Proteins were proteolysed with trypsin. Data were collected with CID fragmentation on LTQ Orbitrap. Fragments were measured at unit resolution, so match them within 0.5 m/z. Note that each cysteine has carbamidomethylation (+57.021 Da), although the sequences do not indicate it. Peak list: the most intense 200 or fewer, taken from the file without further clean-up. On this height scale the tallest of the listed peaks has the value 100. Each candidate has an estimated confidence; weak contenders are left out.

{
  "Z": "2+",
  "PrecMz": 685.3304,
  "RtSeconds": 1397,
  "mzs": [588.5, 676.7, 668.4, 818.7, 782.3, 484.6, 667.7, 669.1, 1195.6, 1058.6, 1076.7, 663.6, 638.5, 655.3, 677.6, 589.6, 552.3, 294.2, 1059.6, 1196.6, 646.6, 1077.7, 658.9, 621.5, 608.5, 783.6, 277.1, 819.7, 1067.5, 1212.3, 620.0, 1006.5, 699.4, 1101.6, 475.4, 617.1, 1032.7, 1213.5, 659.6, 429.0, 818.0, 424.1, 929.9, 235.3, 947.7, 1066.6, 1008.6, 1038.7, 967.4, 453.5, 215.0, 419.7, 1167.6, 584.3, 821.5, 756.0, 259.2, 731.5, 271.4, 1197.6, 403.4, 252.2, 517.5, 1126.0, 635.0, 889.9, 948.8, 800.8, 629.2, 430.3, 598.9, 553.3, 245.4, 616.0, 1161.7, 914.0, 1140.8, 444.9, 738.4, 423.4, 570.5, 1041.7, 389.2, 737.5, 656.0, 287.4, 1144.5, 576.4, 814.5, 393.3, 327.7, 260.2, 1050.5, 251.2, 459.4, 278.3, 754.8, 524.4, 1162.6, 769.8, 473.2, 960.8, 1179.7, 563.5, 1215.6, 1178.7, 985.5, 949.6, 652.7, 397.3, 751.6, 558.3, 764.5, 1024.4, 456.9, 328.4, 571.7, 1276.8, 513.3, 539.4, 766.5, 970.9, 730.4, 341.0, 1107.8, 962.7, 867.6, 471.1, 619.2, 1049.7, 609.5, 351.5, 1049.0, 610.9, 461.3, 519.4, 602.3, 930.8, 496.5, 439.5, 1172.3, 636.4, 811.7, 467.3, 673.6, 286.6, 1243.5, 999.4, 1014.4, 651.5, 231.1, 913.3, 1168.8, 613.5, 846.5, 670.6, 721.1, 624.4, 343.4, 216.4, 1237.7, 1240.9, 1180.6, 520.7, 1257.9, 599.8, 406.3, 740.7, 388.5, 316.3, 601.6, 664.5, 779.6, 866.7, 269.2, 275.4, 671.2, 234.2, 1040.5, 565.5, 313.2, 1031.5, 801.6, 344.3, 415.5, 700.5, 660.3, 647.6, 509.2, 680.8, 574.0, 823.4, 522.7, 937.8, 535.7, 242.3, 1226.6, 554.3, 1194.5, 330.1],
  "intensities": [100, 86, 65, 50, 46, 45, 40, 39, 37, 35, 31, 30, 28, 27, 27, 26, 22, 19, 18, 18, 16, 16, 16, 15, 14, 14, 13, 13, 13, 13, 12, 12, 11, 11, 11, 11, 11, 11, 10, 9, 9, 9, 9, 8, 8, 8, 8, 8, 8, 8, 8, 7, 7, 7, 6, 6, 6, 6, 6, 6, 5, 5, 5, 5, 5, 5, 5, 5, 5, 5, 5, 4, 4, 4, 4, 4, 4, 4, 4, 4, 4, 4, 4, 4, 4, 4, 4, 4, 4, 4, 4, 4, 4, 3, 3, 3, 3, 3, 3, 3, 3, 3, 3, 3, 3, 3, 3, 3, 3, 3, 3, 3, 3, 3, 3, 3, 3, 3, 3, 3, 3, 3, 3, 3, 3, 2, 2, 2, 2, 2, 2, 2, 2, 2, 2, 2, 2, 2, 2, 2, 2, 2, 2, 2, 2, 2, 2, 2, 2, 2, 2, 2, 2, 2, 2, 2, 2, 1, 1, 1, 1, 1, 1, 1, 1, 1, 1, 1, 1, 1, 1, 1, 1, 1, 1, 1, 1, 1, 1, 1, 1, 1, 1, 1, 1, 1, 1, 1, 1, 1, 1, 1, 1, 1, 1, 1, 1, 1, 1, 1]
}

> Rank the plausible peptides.
HREETEGQVER
Match confidence: 99%
Not ruled out: -

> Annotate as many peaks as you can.
b2-NH3 277.1, b2 294.2, y3 403.4, b3 423.4, b8++ 484.6, a4 524.4, b4 552.3, b4 iso1 553.3, y5 588.5, y5 iso1 589.6, y10++ 617.1, precursor-H2O++ 676.7, y6-H2O 699.4, y6-H2O iso1 700.5, b6-H2O 764.5, b6 782.3, y7 818.7, y7 iso1 819.7, b7-H2O 821.5, y8 947.7, y8 iso1 948.8, b8 967.4, b9 1066.6, y9 1076.7, y9 iso1 1077.7, b10 1195.6, b10 iso1 1196.6